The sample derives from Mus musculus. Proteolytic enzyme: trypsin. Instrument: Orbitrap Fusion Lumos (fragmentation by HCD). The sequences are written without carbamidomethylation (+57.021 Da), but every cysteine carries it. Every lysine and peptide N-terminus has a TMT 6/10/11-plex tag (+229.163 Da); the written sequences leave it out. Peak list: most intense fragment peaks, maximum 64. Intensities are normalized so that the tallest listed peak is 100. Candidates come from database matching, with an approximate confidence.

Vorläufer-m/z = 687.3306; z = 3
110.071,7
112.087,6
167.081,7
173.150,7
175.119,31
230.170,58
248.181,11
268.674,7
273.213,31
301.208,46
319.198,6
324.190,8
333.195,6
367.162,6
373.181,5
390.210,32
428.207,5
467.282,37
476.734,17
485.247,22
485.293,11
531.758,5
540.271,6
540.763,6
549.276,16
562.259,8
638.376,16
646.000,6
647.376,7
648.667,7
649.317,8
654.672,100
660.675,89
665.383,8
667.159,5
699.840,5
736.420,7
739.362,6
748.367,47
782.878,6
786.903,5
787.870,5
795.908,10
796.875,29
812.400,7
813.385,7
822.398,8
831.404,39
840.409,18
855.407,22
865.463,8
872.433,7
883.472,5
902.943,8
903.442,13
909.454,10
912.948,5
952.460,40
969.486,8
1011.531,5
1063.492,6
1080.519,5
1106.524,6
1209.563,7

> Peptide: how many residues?
It has 17 residues.

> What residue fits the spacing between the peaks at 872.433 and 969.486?
Subtraction gives 97.053, which matches the residue mass of proline (P) (97.053).

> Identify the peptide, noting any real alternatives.
APS[+79.9663]PTAEQPPGRGDNTR 95%

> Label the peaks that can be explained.
precursor-H3PO4+++ = 654.672, intact tag = 230.170, y14++ = 748.367, b1+ = 301.208, y9-NH3+ = 952.460, y16-H3PO4++ = 831.404, b3-H3PO4+ = 467.282, y3+ = 390.210, a1+ = 273.213, y1+ = 175.119, y9++ = 485.247, y8-NH3+ = 855.407, y9-NH3++ = 476.734, y10++ = 549.276, y9+ = 969.486, y12++ = 649.317, b5-H3PO4+ = 665.383, b7-H3PO4+ = 865.463, y5+ = 562.259, y8+ = 872.433, y11-NH3+ = 1209.563, b6-H3PO4+ = 736.420, y10-NH3++ = 540.763, y14-H2O++ = 739.362, y10-H2O++ = 540.271, immonium R-NH3 = 112.087, y15-H3PO4++ = 782.878, b14-H3PO4++ = 786.903, y10-NH3+ = 1080.519, y8-NH3++ = 428.207, y13++ = 699.840, y3-NH3+ = 373.181